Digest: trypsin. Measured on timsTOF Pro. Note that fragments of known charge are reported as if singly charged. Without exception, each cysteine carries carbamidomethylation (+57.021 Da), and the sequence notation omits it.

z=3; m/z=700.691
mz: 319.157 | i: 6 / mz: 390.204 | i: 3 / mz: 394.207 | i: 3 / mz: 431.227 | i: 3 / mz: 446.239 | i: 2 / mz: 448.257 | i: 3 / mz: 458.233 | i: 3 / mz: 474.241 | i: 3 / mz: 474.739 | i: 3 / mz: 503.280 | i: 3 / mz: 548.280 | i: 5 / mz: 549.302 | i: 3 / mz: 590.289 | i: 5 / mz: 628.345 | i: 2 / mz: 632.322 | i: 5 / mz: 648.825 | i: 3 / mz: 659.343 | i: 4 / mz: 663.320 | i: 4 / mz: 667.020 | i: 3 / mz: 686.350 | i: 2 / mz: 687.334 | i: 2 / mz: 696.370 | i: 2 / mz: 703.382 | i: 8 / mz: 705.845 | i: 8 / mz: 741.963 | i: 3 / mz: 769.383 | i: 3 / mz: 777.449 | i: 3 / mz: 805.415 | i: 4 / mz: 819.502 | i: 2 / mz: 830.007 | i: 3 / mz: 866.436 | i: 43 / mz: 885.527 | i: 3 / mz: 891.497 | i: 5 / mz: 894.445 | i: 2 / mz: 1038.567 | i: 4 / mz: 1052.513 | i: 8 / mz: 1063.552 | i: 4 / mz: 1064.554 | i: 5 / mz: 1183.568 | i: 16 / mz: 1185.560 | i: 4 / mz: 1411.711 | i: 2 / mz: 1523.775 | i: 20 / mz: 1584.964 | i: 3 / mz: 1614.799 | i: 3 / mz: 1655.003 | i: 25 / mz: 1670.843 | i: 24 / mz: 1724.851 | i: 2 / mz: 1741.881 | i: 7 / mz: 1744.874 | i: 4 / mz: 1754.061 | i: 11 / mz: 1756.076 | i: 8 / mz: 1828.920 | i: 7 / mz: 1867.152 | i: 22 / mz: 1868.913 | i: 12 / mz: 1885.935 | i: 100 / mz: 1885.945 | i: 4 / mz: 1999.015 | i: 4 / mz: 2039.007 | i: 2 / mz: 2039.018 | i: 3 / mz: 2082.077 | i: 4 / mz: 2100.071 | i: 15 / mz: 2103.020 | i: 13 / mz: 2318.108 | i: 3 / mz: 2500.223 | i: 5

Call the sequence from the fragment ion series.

For the precursor at m/z 700.691 in charge state 3+, the neutral mass is 2099.051 Da.

Here is the y series, read from the C-terminus and starting from water plus a proton (19.018):
y? 319.157: +300.139 = perhaps H + Y, or N + W (order unknown)
y? 390.204: +71.047 = A
y? 503.280: +113.076 = L/I
y? 632.322: +129.042 = E
y? 769.383: +137.061 = H
y? 866.436: +97.053 = P
y? 1052.513: +186.077 = W
y? 1183.568: +131.055 = M
y? 1523.775: +340.207 = an unresolved gap
y? 1670.843: +147.068 = F
y? 1741.881: +71.038 = A
y? 1828.920: +87.039 = S
y? 1885.935: +57.015 = G
y? 1999.015: +113.080 = L/I
Delta mass, final y ion to intact peptide (MH+): 101.04 = T

What the steps support is TLGSAF<340.207>MWPHELA<300.139>; they leave the rest open. L = Leu or Ile.

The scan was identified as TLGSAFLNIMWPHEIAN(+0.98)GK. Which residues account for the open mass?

340.207 = LNI (calculated 340.211)
300.139 = N(+0.98)GK (calculated 300.143)
Peptide mass: 2099.051 Da (calculated).

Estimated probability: 0.95
Explained peaks: 319.157 is y3+; 390.204 is y4+; 503.280 is y5+; 632.322 is y6+; 769.383 is y7+; 866.436 is y8+; 1052.513 is y9+; 1183.568 is y10+; 648.825 is y11++; 705.845 is y12++; 1523.775 is y13+; 1670.843 is y14+; 1741.881 is y15+; 1828.920 is y16+; 1885.935 is y17+; 1999.015 is y18+; 1724.851 is y15-NH3+; 1868.913 is y17-NH3+; 2100.071 is precursor+; 446.239 is int AFLN; 548.280 is int PHEIA